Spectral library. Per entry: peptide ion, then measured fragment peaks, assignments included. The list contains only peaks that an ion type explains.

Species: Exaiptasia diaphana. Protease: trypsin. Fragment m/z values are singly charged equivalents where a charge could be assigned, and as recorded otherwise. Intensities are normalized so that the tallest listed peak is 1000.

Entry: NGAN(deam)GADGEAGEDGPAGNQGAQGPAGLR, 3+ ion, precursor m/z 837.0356
172.072 [82] [b2]
175.119 [105] [y1]
226.083 [60] [b3-NH3]
226.119 [49] [internal GPA]
243.110 [104] [b3]
288.202 [63] [y2]
300.133 [38] [internal GNQ]
345.225 [117] [y3]
358.136 [117] [b4]
486.194 [79] [b6]
513.314 [168] [y5]
570.335 [782] [y6]
601.224 [114] [b7]
675.844 [137] [y15++]
698.395 [384] [y7]
769.433 [193] [y8]
787.291 [95] [b9]
826.455 [1000] [y9]
858.321 [143] [b10]
937.494 [93] [y10-NH3]
954.514 [300] [y10]
1044.391 [81] [b12]
1068.562 [237] [y11]
1108.563 [60] [y12-NH3]
1125.579 [403] [y12]
1159.418 [80] [b13]
1216.444 [133] [b14]
1293.668 [323] [y14]
Match confidence: highly likely

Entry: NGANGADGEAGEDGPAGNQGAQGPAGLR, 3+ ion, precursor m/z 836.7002
172.072 [121] [b2]
175.119 [117] [y1]
226.082 [86] [b3-NH3]
243.109 [185] [b3]
345.224 [136] [y3]
513.313 [155] [y5]
570.336 [580] [y6]
647.338 [213] [y14++]
675.848 [63] [y15++]
698.396 [394] [y7]
769.436 [161] [y8]
826.454 [1000] [y9]
954.513 [199] [y10]
1068.549 [102] [y11]
1125.580 [402] [y12]
1198.423 [88] [b14-NH3]
Match confidence: highly likely